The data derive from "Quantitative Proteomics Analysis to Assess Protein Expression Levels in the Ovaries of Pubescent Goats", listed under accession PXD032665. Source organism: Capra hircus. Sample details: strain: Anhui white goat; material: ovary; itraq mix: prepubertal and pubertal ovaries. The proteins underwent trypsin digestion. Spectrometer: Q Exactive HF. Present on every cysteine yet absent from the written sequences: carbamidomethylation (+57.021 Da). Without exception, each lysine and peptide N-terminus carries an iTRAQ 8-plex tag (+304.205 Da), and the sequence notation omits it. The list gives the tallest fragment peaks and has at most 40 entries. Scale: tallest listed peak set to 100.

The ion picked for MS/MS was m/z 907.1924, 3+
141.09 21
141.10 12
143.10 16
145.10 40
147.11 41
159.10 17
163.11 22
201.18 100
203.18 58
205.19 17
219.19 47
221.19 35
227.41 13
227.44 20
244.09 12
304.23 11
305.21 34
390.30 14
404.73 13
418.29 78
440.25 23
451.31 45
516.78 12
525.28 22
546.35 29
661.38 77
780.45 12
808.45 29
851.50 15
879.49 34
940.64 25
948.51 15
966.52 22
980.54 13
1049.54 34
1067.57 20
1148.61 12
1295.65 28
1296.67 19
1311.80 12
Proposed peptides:
1. LQDFASTVELLEEGKK 0.99
Mods: only the fixed ones; Elemental formula: C101[13C]21H203N28[15N]3O37; Mass error: -0.7 ppm; Cleavages seen: 10 of 15; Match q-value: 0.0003; Residues the ladder does not order: V8-L10, L11-E13, G14-K15
Fragment ions:
141.09 21 ?
141.10 12 ?
143.10 16 ?
145.10 40 ?
147.11 41 ?
159.10 17 ?
163.11 22 ?
201.18 100 ?
203.18 58 ?
205.19 17 ?
219.19 47 ?
221.19 35 ?
227.41 13 ?
227.44 20 ?
244.09 12 ?
304.23 11 ?
305.21 34 cleaved tag
390.30 14 a1
404.73 13 ?
418.29 78 b1
440.25 23 ?
451.31 45 y1
516.78 12 ?
525.28 22 ?
546.35 29 b2
661.38 77 b3
780.45 12 ?
808.45 29 b4
851.50 15 a5
879.49 34 b5
940.64 25 y3
948.51 15 b6-H2O
966.52 22 b6
980.54 13 ?
1049.54 34 b7-H2O
1067.57 20 b7
1148.61 12 b8-H2O
1295.65 28 ?
1296.67 19 ?
1311.80 12 y6